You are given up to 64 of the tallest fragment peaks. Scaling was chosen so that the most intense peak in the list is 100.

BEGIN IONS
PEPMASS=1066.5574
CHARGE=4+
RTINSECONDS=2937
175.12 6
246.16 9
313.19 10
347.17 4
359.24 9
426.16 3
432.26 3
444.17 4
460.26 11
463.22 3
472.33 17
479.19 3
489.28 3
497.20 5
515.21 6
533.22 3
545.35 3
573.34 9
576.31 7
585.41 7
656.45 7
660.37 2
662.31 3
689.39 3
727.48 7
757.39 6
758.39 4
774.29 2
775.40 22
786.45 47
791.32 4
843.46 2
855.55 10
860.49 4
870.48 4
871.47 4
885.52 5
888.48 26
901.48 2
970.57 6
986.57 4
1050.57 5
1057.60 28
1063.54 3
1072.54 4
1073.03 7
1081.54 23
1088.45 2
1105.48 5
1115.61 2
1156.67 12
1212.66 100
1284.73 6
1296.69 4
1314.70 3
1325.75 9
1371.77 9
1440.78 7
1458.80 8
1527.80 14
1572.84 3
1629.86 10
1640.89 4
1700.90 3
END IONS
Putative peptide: [Acetyl]-QLGDIC[Carbamidomethyl]VGNVLQPGAGAIMARIAQFLSDIPETVPLSTVNR
Confidence: 90%
Mods: acetylation on the N-terminus and carbamidomethylation on C6; Calculated monoisotopic mass: 4262.2191 Da; Mass error: -4.4 ppm; Explained intensity: 43%; Organism: Homo sapiens; Order taken from the database: Q1-R21, I22-F25, T37-N39
Peak identities: 175.12 y1 | 313.19 a3 | 347.17 int AQF | 460.26 int IAQF | 463.22 int FLSD | 489.28 y4 | 576.31 y5 | 689.39 y6 | 786.45 y7 | 885.52 y8 | 986.57 y9 | 1050.57 y19++ | 1115.61 y10 | 1212.66 y11 | 1325.75 y12 | 1440.78 y13 | 1527.80 y14 | 1640.89 y15

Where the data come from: Origin (species): Homo sapiens. Dissociation method: HCD.